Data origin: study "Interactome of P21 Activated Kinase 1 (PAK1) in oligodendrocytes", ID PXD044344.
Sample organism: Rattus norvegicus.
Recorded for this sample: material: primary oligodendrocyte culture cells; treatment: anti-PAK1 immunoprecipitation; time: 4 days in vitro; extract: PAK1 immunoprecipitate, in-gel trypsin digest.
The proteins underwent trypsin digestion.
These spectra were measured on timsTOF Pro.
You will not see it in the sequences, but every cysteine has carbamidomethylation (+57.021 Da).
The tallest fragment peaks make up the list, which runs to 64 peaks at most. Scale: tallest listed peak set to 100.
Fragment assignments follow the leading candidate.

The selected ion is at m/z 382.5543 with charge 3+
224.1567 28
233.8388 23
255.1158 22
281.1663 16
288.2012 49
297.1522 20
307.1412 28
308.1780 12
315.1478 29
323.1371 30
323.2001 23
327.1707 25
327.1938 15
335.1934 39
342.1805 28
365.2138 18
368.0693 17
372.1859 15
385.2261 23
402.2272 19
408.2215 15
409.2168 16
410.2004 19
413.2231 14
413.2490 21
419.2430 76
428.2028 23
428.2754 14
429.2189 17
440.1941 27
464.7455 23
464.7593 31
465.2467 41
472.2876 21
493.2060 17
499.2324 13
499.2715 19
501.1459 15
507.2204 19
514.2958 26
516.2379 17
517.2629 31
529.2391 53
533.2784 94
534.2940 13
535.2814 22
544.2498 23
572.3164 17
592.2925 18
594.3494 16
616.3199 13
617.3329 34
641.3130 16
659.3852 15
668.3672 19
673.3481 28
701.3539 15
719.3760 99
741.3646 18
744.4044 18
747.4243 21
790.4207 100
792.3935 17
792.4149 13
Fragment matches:
y2+ +LR: 288.2012
y3+ +M: 419.2430
y4+ +N: 533.2784
y6+ +SV: 719.3760
y7+ +A: 790.4207
b5+: 514.2958
int. ASVN: 372.1859
Proposed peptide: LNKASVNMLR, probability 0.90
Mods: none; Calculated mass: 1144.6387 Da; Explained intensity: 27%; Backbone bonds with an ion: 6 of 9; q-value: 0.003; Observed mass: 1144.641 Da